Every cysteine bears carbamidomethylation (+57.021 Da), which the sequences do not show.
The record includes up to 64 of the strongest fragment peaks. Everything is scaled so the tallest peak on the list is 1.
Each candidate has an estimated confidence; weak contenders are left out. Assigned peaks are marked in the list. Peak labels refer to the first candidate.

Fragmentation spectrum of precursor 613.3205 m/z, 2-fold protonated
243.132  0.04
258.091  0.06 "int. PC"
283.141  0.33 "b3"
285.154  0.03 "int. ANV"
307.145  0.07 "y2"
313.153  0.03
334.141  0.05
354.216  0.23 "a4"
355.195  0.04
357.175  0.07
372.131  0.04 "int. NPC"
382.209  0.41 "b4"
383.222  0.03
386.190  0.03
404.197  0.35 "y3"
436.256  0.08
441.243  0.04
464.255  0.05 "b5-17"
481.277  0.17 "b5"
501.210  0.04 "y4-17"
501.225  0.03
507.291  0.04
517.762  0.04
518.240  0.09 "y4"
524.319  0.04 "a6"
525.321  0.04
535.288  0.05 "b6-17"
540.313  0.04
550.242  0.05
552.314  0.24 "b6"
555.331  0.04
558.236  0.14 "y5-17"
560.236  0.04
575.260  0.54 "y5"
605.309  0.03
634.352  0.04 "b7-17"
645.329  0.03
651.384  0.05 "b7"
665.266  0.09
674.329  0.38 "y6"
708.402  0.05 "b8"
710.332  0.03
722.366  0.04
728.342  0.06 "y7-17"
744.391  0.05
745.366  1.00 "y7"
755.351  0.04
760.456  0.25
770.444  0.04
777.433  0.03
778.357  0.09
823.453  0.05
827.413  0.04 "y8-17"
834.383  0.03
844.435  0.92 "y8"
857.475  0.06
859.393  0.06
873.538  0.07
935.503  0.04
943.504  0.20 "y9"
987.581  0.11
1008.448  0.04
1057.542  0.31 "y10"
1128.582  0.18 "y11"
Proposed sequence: PANVVAVGNPCK
Match confidence: 99%
Mods: only the fixed ones
Chemical formula: C52H88N16O16S
Precursor mass error: -1.7 ppm
Backbone bonds with an ion: 10 of 11

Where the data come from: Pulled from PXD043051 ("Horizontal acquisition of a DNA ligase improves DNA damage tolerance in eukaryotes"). Taxon: Adineta vaga. Sample details: material: whole animal soluble protein extract. The protease here was trypsin. The instrument in this experiment was timsTOF Pro.